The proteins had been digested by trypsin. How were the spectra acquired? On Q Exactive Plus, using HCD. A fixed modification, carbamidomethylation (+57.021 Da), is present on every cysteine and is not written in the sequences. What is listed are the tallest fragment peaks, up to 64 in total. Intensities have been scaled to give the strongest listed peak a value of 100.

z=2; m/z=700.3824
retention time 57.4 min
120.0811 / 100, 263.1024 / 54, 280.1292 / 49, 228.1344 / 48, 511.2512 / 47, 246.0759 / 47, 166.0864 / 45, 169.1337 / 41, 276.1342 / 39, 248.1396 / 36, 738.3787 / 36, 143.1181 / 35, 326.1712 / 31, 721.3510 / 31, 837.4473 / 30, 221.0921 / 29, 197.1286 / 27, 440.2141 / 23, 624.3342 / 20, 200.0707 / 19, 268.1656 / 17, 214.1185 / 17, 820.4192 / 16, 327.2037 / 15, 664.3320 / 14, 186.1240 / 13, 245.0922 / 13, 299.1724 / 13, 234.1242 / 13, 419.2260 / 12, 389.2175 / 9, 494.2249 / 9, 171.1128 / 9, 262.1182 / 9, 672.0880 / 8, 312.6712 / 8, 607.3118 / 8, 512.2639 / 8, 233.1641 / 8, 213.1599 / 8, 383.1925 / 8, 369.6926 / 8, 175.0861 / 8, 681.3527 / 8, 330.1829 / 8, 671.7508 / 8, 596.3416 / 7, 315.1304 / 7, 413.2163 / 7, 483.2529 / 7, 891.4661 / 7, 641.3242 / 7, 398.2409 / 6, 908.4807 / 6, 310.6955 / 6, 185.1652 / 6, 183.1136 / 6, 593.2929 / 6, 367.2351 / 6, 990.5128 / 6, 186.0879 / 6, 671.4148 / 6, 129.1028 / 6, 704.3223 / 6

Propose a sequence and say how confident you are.
GLPVENALNVLNF
P(correct): 99%

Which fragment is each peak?
Imm-F = 120.0811, a2 = 143.1181, y1 = 166.0864, b2 = 171.1128, y2-H2O = 262.1182, y2-NH3 = 263.1024, b3 = 268.1656, y2 = 280.1292, NAL internal = 299.1724, ENA internal = 315.1304, PVE internal = 326.1712, LNV internal = 327.2037, b4 = 367.2351, ALNV internal = 398.2409, NALN internal = 413.2163, PVEN internal = 440.2141, PVENA internal = 511.2512, b6-NH3 = 593.2929, PVENAL internal = 624.3342, b7-NH3 = 664.3320, b7 = 681.3527, b9 = 908.4807